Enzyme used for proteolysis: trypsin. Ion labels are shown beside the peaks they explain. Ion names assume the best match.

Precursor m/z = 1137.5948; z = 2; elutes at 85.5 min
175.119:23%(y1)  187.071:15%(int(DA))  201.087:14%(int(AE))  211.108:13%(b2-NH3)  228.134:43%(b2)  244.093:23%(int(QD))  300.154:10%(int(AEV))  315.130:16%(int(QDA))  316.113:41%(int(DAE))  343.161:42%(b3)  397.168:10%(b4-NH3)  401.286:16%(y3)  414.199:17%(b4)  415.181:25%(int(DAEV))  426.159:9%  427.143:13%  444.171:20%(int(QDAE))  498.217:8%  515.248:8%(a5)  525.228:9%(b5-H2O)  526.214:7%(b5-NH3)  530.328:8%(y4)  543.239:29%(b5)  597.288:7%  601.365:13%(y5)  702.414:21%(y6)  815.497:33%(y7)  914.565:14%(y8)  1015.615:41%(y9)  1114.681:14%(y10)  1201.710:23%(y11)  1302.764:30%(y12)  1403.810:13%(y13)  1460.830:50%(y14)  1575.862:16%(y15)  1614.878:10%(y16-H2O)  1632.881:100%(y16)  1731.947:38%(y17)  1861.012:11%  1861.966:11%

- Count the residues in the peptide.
  Number of residues: 22.

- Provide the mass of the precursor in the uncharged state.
  Neutral mass: 2273.175 Da; formula: (m/z − 1.00728) × 2.

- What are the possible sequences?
  VQDAEVGDGTTSVTVLTAELLR
Estimated probability: 0.99

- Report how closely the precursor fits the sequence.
  Calculated m/z 1137.5948 implies an error of 0.0 ppm.